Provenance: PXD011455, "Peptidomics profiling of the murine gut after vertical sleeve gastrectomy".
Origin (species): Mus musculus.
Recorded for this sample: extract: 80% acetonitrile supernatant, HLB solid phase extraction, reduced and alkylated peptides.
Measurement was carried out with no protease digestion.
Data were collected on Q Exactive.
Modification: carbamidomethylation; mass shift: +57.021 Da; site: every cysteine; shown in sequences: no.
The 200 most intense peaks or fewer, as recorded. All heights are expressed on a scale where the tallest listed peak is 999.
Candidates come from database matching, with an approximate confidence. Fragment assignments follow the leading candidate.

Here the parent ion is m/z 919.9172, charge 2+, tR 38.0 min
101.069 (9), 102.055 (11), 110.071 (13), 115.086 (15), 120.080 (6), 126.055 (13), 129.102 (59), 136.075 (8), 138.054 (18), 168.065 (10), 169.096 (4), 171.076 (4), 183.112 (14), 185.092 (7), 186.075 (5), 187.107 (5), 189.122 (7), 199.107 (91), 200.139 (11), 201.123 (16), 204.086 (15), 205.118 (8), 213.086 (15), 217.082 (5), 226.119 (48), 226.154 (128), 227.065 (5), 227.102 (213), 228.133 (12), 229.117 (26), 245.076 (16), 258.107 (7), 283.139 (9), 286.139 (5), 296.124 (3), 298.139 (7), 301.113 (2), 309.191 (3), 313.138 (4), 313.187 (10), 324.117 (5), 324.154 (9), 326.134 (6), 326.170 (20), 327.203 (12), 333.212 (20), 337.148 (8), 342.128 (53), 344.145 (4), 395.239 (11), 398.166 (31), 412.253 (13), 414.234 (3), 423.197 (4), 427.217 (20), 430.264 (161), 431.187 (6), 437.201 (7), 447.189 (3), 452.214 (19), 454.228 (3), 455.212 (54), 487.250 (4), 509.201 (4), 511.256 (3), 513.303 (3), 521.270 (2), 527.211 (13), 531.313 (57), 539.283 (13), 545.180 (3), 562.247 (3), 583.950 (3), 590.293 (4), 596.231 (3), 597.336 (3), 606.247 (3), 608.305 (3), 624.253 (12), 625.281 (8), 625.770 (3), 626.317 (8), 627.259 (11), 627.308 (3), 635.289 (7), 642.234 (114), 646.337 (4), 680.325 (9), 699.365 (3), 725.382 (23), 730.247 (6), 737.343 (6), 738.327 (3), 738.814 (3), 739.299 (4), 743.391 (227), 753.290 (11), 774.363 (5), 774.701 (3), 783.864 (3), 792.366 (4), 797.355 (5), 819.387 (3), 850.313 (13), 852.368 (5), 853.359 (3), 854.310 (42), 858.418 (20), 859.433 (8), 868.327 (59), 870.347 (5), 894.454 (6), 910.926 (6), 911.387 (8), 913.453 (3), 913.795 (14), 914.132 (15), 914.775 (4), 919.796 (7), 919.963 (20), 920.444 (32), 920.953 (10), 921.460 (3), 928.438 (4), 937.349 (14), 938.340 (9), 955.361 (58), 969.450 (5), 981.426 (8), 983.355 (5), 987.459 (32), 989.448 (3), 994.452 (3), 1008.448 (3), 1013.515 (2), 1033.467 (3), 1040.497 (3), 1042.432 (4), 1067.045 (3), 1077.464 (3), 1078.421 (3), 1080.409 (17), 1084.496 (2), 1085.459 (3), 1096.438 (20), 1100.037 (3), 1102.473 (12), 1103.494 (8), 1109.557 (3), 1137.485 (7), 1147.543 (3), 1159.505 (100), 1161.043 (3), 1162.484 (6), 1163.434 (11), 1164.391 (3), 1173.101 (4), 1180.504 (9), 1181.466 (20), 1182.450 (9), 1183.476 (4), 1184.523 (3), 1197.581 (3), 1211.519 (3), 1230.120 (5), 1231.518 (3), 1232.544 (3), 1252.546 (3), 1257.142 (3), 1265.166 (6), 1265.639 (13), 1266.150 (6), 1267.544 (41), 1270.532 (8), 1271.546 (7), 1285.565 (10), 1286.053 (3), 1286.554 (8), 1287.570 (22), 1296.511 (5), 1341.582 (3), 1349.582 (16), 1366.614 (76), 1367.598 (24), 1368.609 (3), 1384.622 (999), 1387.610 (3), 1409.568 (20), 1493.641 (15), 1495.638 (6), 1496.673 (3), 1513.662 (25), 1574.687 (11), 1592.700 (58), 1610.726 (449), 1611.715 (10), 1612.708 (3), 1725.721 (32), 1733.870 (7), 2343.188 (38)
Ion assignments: 101.07 is immonium Q; 102.06 is immonium E; 185.09 is internal-DP-CO; 187.11 is y2-H2O+; 199.11 is internal-TP; 201.12 is a2+; 205.12 is y2+; 213.09 is internal-DP; 217.08 is internal-DT; 226.12 is internal-PQ; 226.15 is internal-PK; 227.07 is internal-DE-H2O; 227.10 is internal-PE; 229.12 is b2+; 245.08 is internal-DE; 283.14 is internal-PQG; 301.11 is internal-QGD; 309.19 is internal-TPK-H2O; 313.19 is internal-PKS; 324.12 is internal-DPE-H2O; 324.15 is internal-PEP; 326.17 is b3+; 327.20 is internal-TPK; 333.21 is y3+; 342.13 is internal-DPE; 398.17 is internal-PQGD; 412.25 is y4-H2O+; 414.23 is internal-TPKS; 427.22 is a4+; 430.26 is y4+; 437.20 is b4-H2O+; 452.21 is internal-PEPQ; 455.21 is b4+; 513.30 is y5-H2O+; 527.21 is internal-PQGDE; 531.31 is y5+; 539.28 is internal-PDTPK; 626.32 is internal-PDTPKS; 642.23 is internal-PQGDED; 646.34 is y6+; 680.33 is b6+; 725.38 is y7-H2O+; 737.34 is b7+; 743.39 is y7+; 852.37 is b8+; 858.42 is y8+; 969.45 is y9-H2O+; 987.46 is y9+; 1078.42 is b10-H2O+; 1085.46 is y10-NH3+; 1096.44 is b10+; 1159.51 is y11+; 1270.53 is y12-NH3+; 1271.55 is y12-NH3+ isotope; 1287.57 is y12+; 1366.61 is y13-H2O+; 1367.60 is y13-NH3+; 1368.61 is y13-NH3+ isotope; 1384.62 is y13+; 1409.57 is b13+; 1495.64 is y14-H2O+; 1513.66 is y14+; 1592.70 is y15-H2O+; 1610.73 is y15+
Putative IDs:
1. LDPEPQGDEDPDTPKSV 99%
PTMs: none
Calculated mass: 1837.8218 Da
Mass error: -1.0 ppm
Explained intensity: 74%
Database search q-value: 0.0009
Stretches of unproven order: L1-D2, S16-V17